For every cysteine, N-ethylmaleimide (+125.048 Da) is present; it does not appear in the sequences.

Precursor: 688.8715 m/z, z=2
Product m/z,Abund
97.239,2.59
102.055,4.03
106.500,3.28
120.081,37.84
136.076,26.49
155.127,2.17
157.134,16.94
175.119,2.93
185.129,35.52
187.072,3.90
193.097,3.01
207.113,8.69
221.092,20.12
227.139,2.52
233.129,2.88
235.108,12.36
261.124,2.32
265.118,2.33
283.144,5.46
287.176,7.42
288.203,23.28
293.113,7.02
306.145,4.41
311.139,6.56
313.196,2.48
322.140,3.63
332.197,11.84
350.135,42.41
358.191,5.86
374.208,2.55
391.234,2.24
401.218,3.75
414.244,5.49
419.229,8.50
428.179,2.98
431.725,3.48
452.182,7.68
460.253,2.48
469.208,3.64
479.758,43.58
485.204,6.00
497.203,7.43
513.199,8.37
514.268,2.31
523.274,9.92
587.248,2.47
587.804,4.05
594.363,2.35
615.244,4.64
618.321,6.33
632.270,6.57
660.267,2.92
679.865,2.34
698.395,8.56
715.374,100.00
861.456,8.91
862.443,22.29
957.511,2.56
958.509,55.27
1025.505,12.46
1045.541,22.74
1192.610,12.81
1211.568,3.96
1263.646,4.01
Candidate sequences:
1. IAFSPYGNITSAK[Label:13C(6)15N(2)] (prob. 99%)
Modifications: a heavy SILAC label on K13
Calculated monoisotopic mass: 1375.7227 Da
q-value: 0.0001
From protein: Polyadenylate-binding protein (pAbp, P21187)
Matched peaks: 120.081 [imm. F], 136.076 [imm. Y], 155.127 [y1], 157.134 [a2], 185.129 [b2], 193.097 [internal-YG-CO], 207.113 [internal-FS-CO], 221.092 [internal-YG], 233.129 [internal-PY-CO], 235.108 [internal-FS], 261.124 [internal-PY], 306.145 [internal-AFS], 313.196 [y3], 332.197 [b3], 391.234 [a4], 401.218 [b4-H2O], 414.244 [y4], 419.229 [b4], 479.758 [y9^2], 514.268 [y10-H2O^2], 523.274 [y10^2], 587.804 [y11-H2O^2], 679.865 [precursor-H2O^2], 698.395 [y7], 861.456 [y8], 958.509 [y9], 1045.541 [y10], 1192.610 [y11], 1263.646 [y12]

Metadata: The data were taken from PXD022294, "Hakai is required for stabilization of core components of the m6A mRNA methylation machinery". Taxonomy: Drosophila melanogaster. Proteolytic enzyme: trypsin. MS instrument: Q Exactive Plus | fragmentation: HCD.